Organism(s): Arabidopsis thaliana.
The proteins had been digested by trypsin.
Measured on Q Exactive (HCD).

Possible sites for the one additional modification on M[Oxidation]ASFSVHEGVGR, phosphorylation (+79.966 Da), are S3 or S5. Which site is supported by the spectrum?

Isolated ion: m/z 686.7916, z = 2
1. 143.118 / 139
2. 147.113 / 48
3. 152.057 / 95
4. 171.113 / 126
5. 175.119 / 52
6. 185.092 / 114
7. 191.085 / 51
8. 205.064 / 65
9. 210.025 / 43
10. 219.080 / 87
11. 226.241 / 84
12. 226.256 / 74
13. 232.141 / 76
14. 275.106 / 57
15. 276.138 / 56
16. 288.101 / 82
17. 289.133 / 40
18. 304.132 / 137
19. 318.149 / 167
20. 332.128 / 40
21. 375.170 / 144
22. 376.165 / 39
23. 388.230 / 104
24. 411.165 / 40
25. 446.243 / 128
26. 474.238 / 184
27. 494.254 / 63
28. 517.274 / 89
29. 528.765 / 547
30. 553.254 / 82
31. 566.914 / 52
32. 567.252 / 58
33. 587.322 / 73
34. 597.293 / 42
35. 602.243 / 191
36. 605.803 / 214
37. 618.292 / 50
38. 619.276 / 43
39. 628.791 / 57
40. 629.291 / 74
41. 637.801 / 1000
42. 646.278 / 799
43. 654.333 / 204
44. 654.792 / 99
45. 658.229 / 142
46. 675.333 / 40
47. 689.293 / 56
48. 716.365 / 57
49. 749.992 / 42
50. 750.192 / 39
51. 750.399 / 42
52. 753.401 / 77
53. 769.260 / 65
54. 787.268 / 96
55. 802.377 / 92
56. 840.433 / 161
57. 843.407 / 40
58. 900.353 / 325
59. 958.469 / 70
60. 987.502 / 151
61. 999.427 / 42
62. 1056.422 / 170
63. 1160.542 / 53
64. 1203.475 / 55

It is on S3, making the peptide M[Oxidation]AS[Phospho]FSVHEGVGR. When tested against y9^2 at 494.254, y8 at 840.433 and y9 at 987.502, the placement at S3 holds and the placement at S5 does not.

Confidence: secure
Peak assignments: [(175.119, "y1"), (191.085, "a2"), (219.080, "b2"), (232.141, "y2"), (288.101, "b3-H3PO4"), (388.230, "y4"), (494.254, "y9^2"), (517.274, "y5"), (528.765, "y10-H3PO4^2"), (637.801, "p-H3PO4^2"), (654.333, "y6"), (654.792, "p-CH4SO^2"), (753.401, "y7"), (840.433, "y8"), (987.502, "y9")]